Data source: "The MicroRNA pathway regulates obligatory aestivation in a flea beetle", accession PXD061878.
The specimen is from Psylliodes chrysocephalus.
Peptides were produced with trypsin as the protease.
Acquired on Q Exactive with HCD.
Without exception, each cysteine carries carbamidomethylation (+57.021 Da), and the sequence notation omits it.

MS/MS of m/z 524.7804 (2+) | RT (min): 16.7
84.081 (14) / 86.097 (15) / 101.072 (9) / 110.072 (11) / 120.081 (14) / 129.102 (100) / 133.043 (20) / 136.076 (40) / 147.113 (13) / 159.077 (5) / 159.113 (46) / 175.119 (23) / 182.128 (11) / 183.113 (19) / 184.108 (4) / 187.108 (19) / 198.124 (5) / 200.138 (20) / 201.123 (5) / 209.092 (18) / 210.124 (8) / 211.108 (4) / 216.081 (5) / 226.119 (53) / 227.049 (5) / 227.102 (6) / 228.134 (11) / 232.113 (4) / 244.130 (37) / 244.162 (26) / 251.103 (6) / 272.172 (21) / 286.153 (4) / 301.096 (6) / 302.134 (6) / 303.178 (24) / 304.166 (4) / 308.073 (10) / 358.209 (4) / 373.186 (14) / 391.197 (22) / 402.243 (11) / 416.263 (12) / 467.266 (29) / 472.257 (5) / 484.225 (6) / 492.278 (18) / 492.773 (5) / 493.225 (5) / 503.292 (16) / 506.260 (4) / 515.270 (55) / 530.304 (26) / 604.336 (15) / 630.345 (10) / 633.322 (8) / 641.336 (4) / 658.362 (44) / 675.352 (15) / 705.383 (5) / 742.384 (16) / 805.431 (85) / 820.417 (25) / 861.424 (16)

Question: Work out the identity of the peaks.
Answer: 175.119 -> y1 +R, 303.178 -> y3 +GA, 416.263 -> y4 +I, 530.304 -> y5 +N, 658.362 -> y6 +Q, 805.431 -> y7 +F, 467.266 -> y8(2+) +K, 244.130 -> b2 +DK, 391.197 -> b3 +F, 286.153 -> y3-NH3, 641.336 -> y6-NH3, 226.119 -> b2-H2O, 227.102 -> b2-NH3, 373.186 -> b3-H2O, 84.081 -> imm(K-NH3), 86.097 -> imm(L/I), 101.072 -> imm(Q), 120.081 -> imm(F)

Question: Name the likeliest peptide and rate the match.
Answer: DKFQNIGAR
Estimated probability: 99%

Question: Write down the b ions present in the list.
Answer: b2 and b3.

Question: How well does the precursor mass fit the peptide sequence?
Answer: The calculated value is m/z 524.7803, and the resulting error is +0.1 ppm.

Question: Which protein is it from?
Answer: Heat shock protein 60 (PSYICH_LOCUS5793, A0A9P0CME0), residues 88 to 96.